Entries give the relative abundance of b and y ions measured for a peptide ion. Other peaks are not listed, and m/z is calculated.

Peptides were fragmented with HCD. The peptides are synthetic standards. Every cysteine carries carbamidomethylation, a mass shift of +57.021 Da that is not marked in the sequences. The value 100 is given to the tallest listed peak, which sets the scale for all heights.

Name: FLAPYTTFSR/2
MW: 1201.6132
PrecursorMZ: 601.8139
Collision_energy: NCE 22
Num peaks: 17
175.119 1 y(1)+
261.160 90 b(2)+
332.197 53 b(3)+
387.693 1 y(6)++
409.219 2 y(3)+
429.250 1 b(4)+
436.219 83 y(7)++
471.738 81 y(8)++
510.267 3 y(4)+
528.280 1 y(9)++
592.313 1 b(5)+
611.315 7 y(5)+
693.361 1 b(6)+
774.378 6 y(6)+
871.431 100 y(7)+
942.468 52 y(8)+
1055.552 2 y(9)+

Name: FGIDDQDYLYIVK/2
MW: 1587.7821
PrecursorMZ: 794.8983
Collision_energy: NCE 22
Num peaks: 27
147.113 28 y(1)+
205.097 19 b(2)+
246.181 45 y(2)+
318.181 33 b(3)+
359.265 40 y(3)+
433.208 41 b(4)+
522.329 41 y(4)+
548.235 30 b(5)+
578.798 2 y(9)++
635.413 19 y(5)+
636.311 5 y(10)++
676.294 14 b(6)+
692.853 51 y(11)++
721.364 20 y(12)++
791.321 18 b(7)+
798.476 31 y(6)+
913.503 49 y(7)+
954.384 8 b(8)+
1041.562 39 y(8)+
1067.468 15 b(9)+
1156.589 44 y(9)+
1230.531 19 b(10)+
1271.615 100 y(10)+
1343.615 16 b(11)+
1384.699 4 y(11)+
1441.721 7 y(12)+
1442.684 12 b(12)+

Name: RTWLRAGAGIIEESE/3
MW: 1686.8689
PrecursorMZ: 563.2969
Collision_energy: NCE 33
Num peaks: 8
148.060 82 y(1)+
235.092 43 y(2)+
485.272 7 b(9)++
541.815 42 b(10)++
598.357 54 b(11)++
662.878 89 b(12)++
727.399 100 b(13)++
770.915 25 b(14)++

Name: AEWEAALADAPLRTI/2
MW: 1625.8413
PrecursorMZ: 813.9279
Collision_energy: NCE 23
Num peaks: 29
132.102 1 y(1)+
201.087 7 b(2)+
233.150 8 y(2)+
387.166 23 b(3)+
389.251 15 y(3)+
502.335 3 y(4)+
516.209 21 b(4)+
587.246 28 b(5)+
599.388 81 y(5)+
658.283 60 b(6)+
670.425 44 y(6)+
697.857 11 b(13)++
713.888 33 y(13)++
748.381 12 b(14)++
771.367 55 b(7)+
778.409 1 y(14)++
785.452 73 y(7)+
842.404 38 b(8)+
856.489 100 y(8)+
957.431 15 b(9)+
969.573 55 y(9)+
1028.468 25 b(10)+
1040.610 40 y(10)+
1111.647 27 y(11)+
1125.521 1 b(11)+
1238.605 2 b(12)+
1240.690 11 y(12)+
1394.706 5 b(13)+
1426.769 2 y(13)+

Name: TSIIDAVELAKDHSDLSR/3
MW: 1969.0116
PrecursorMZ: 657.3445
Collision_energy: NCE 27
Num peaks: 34
175.119 1 y(1)+
189.087 22 b(2)+
262.151 1 y(2)+
302.171 19 b(3)+
357.680 1 y(6)++
375.235 5 y(3)+
415.194 2 y(7)++
415.255 4 b(4)+
479.241 2 y(8)++
490.262 1 y(4)+
514.760 3 y(9)++
530.282 2 b(5)+
571.302 5 y(10)++
577.294 4 y(5)+
601.319 1 b(6)+
635.823 12 y(11)++
685.357 16 y(12)++
697.370 1 b(13)++
700.388 1 b(7)+
714.353 6 y(6)+
720.876 24 y(13)++
778.389 89 y(14)++
798.399 1 b(15)++
829.380 5 y(7)+
834.931 100 y(15)++
854.941 1 b(16)++
891.473 41 y(16)++
934.989 10 y(17)++
957.475 3 y(8)+
1028.512 3 y(9)+
1141.596 2 y(10)+
1256.673 1 b(12)+
1270.639 1 y(11)+
1555.771 1 y(14)+

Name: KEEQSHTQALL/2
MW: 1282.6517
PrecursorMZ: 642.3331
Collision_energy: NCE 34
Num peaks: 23
132.102 5 y(1)+
245.186 14 y(2)+
258.145 4 b(2)+
316.223 1 y(3)+
370.172 9 b(6)++
387.187 3 b(3)+
420.696 16 b(7)++
444.282 1 y(4)+
484.725 71 b(8)++
515.246 2 b(4)+
520.244 100 b(9)++
576.786 14 b(10)++
602.278 2 b(5)+
682.388 1 y(6)+
739.337 7 b(6)+
769.420 1 y(7)+
840.385 7 b(7)+
897.479 1 y(8)+
968.443 3 b(8)+
1026.521 1 y(9)+
1039.480 6 b(9)+
1152.564 1 b(10)+
1155.564 1 y(10)+

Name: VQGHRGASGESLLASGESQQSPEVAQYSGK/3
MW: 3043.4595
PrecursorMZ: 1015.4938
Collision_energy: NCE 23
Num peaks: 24
204.134 14 y(2)+
291.166 44 y(3)+
454.230 47 y(4)+
533.755 24 b(11)++
582.288 38 y(5)+
590.297 36 b(12)++
646.839 39 b(13)++
653.325 71 y(6)+
682.357 54 b(14)++
725.873 27 b(15)++
818.906 57 b(17)++
841.387 16 y(16)++
862.422 27 b(18)++
926.451 51 b(19)++
978.489 100 y(9)+
990.480 80 b(20)++
1033.996 63 b(21)++
1065.521 89 y(10)+
1193.580 34 y(11)+
1196.578 29 b(24)++
1232.097 23 b(25)++
1296.126 20 b(26)++
1408.670 19 y(13)+
1594.734 17 y(15)+

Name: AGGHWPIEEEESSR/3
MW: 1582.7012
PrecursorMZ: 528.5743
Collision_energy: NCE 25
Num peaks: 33
129.066 4 b(2)+
175.119 8 y(1)+
186.087 1 b(3)+
239.616 2 y(4)++
262.151 14 y(2)+
303.643 17 b(6)++
304.138 11 y(5)++
323.146 6 b(4)+
349.183 62 y(3)+
360.185 15 b(7)++
368.659 5 y(6)++
424.706 34 b(8)++
433.180 5 y(7)++
478.226 89 y(4)+
489.227 23 b(9)++
489.722 11 y(8)++
509.226 38 b(5)+
538.249 8 y(9)++
553.749 10 b(10)++
606.278 25 b(6)+
607.268 89 y(5)+
618.270 4 b(11)++
699.818 2 y(11)++
719.362 64 b(7)+
728.329 2 y(12)++
736.311 100 y(6)+
756.839 9 y(13)++
848.405 43 b(8)+
865.353 75 y(7)+
977.448 19 b(9)+
978.437 12 y(8)+
1075.490 2 y(9)+
1106.490 4 b(10)+

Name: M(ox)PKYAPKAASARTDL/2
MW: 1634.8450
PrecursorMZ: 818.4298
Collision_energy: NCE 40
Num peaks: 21
245.095 5 b(2)+
373.190 11 b(3)+
466.762 3 y(9)++
504.278 2 y(4)+
515.288 10 y(10)++
536.254 8 b(4)+
550.807 2 y(11)++
575.315 4 y(5)+
607.291 3 b(5)+
662.347 7 y(6)+
696.386 3 y(13)++
733.384 11 y(7)+
744.912 5 y(14)++
804.421 20 y(8)+
932.516 10 y(9)+
1029.569 100 y(10)+
1100.606 46 y(11)+
1132.582 8 b(11)+
1263.669 46 y(12)+
1391.764 12 y(13)+
1488.817 3 y(14)+

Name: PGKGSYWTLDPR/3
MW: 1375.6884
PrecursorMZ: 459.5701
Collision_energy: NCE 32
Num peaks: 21
155.081 1 b(2)+
175.119 8 y(1)+
250.645 1 y(4)++
272.172 100 y(2)+
283.176 4 b(3)+
295.650 1 b(6)++
340.198 1 b(4)+
387.199 1 y(3)+
388.690 2 b(7)++
394.208 1 y(6)++
427.230 2 b(5)+
439.214 2 b(8)++
495.756 1 b(9)++
500.283 3 y(4)+
553.269 1 b(10)++
590.293 4 b(6)+
601.330 8 y(5)+
640.325 1 y(11)++
776.373 2 b(7)+
787.410 1 y(6)+
877.420 2 b(8)+

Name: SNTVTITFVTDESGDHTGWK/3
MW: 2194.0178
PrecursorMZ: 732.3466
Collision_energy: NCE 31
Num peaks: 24
147.113 13 y(1)+
202.082 77 b(2)+
303.130 48 b(3)+
390.214 14 y(3)+
402.198 6 b(4)+
491.261 13 y(4)+
508.725 8 y(9)++
616.763 20 y(11)++
628.320 24 y(5)+
666.297 20 y(12)++
739.831 19 y(13)++
743.347 6 y(6)+
790.355 26 y(14)++
800.369 26 y(7)+
846.897 10 y(15)++
887.401 40 y(8)+
897.421 23 y(16)++
946.955 5 y(17)++
1016.443 29 y(9)+
1131.470 42 y(10)+
1232.518 100 y(11)+
1331.586 43 y(12)+
1478.655 20 y(13)+
1579.702 23 y(14)+

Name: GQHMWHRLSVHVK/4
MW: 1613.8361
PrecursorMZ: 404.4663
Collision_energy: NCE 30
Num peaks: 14
147.113 100 y(1)+
186.087 26 b(2)+
192.124 20 y(3)++
246.181 40 y(2)+
323.146 21 b(3)+
383.240 18 y(3)+
477.259 44 y(11)+++
488.296 41 y(8)++
490.251 5 b(12)+++
567.275 26 b(9)++
581.336 31 y(9)++
616.809 7 b(10)++
646.856 26 y(10)++
779.415 11 y(12)++

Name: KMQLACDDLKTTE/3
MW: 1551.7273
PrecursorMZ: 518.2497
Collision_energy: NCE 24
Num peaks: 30
148.060 78 y(1)+
249.108 17 y(2)+
251.146 3 b(4)++
260.143 6 b(2)+
286.665 22 b(5)++
296.171 4 y(5)++
350.156 4 y(3)+
353.685 3 y(6)++
366.680 8 b(6)++
388.201 35 b(3)+
411.198 4 y(7)++
424.194 4 b(7)++
478.251 46 y(4)+
481.707 9 b(8)++
491.213 48 y(8)++
501.285 71 b(4)+
526.732 10 y(9)++
572.323 100 b(5)+
583.274 5 y(10)++
591.335 45 y(5)+
602.297 3 b(10)++
652.820 18 b(11)++
703.344 47 b(12)++
706.362 40 y(6)+
732.353 17 b(6)+
821.389 61 y(7)+
847.380 9 b(7)+
962.407 23 b(8)+
981.419 27 y(8)+
1075.491 9 b(9)+

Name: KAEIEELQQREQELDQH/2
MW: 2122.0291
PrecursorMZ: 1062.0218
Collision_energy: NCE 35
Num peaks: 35
156.077 100 y(1)+
200.139 8 b(2)+
284.135 18 y(2)+
329.182 20 b(3)+
399.162 23 y(3)+
442.266 14 b(4)+
512.246 13 y(4)+
571.309 9 b(5)+
613.330 1 b(10)++
641.289 7 y(5)+
677.852 2 b(11)++
700.351 13 b(6)+
741.881 6 b(12)++
769.348 3 y(6)+
776.871 2 y(12)++
806.402 10 b(13)++
813.435 11 b(7)+
841.392 1 y(13)++
862.944 5 b(14)++
897.935 5 y(14)++
898.390 4 y(7)+
920.458 28 b(15)++
941.494 5 b(8)+
962.456 7 y(15)++
984.487 15 b(16)++
997.974 5 y(16)++
1054.491 9 y(8)+
1069.552 2 b(9)+
1182.550 7 y(9)+
1225.654 4 b(10)+
1310.608 8 y(10)+
1354.696 4 b(11)+
1423.692 5 y(11)+
1482.755 1 b(12)+
1552.735 3 y(12)+